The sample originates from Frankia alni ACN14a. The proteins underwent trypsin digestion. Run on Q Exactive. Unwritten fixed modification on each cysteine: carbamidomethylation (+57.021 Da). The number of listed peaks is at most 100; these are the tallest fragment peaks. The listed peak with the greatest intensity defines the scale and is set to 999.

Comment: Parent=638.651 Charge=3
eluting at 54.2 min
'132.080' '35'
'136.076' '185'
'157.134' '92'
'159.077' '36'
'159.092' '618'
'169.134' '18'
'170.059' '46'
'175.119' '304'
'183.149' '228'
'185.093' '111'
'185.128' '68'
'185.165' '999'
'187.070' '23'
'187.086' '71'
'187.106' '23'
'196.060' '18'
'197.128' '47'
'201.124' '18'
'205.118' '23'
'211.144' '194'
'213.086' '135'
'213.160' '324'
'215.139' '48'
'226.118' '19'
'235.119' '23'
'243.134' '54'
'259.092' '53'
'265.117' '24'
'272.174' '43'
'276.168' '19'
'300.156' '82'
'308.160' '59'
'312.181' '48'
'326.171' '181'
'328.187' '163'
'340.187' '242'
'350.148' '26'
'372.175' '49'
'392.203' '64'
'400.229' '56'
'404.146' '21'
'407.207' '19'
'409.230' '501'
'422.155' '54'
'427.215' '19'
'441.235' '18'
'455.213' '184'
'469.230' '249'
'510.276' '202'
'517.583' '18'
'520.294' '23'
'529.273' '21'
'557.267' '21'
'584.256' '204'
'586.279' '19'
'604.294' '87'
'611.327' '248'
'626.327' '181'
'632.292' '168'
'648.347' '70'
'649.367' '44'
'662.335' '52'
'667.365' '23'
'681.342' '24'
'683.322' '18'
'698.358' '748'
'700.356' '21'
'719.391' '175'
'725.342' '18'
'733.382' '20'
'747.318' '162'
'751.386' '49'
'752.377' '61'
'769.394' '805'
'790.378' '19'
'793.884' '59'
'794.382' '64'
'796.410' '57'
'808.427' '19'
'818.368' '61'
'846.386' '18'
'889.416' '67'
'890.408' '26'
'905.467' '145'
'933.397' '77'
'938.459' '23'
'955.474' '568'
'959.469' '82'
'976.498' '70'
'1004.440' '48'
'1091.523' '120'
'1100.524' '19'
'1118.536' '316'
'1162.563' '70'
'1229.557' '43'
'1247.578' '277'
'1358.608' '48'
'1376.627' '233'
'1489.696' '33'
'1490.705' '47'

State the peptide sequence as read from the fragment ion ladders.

Neutral mass 1912.931 Da (precursor m/z 638.651, 3+).

y series, read from the C-terminus, beginning at water plus a proton (19.018):
y1 175.119: +156.101 = R
y2 312.181: +137.062 = H
y3 409.230: +97.049 = P
y4 510.276: +101.046 = T
y5 611.327: +101.051 = T
y6 698.358: +87.031 = S
y7 769.394: +71.036 = A
y8 955.474: +186.080 = W
y9 1118.536: +163.062 = Y
y10 1247.578: +129.042 = E
y11 1376.627: +129.049 = E
y12 1489.696: +113.069 = L/I
The last y ion falls 424.24 short of MH+, which corresponds to a stretch that the mass alone does not identify

b series, read from the N-terminus, beginning at a proton (1.007):
b2 213.160: +212.153 = tentatively L/I + V, order unknown
b3 328.187: +115.027 = D
b(n) 667.365: +339.178 = a stretch that the mass alone does not identify
b(n) 796.410: +129.045 = E
b(n) 959.469: +163.059 = Y

Joining the ladders at b 328.187 and y 1489.696: 97.06 = P

Putting the steps together: [212.153 Da]DPLEEYWASTTPHR. This is not a full sequence. L is written for L/I.

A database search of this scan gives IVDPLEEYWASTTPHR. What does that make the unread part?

- IV: calculated 212.152, observed 212.153
The peptide's calculated mass is 1912.932 Da.

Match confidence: 0.99
Fragment annotation:
175.12 y1
312.18 y2
409.23 y3
205.12 y3++
510.28 y4
611.33 y5
698.36 y6
769.39 y7
955.47 y8
1118.54 y9
1247.58 y10
1376.63 y11
1489.70 y12
793.88 y13++
213.16 b2
328.19 b3
667.37 b6
796.41 b7
959.47 b8
392.20 y3-NH3
751.39 y7-H2O
469.23 y8-H2O++
1100.52 y9-H2O
1229.56 y10-H2O
1358.61 y11-H2O
185.17 a2
159.08 int(AS)
183.15 int(PL-CO)
185.09 int(DP-CO)
211.14 int(PL)
213.09 int(DP)
215.14 int(LE-CO)
235.12 int(PH)
243.13 int(LE)
259.09 int(EE)
300.16 int(TTP)
326.17 int(DPL)
340.19 int(PLE)
350.15 int(YW)
372.18 int(LEE)
404.15 int(EEY-H2O)
422.16 int(EEY)
455.21 int(DPLE)
632.29 int(PLEEY)
818.37 int(PLEEYW)
136.08 Imm-Y
159.09 Imm-W
794.38 y13++ isotope
1490.71 y12 isotope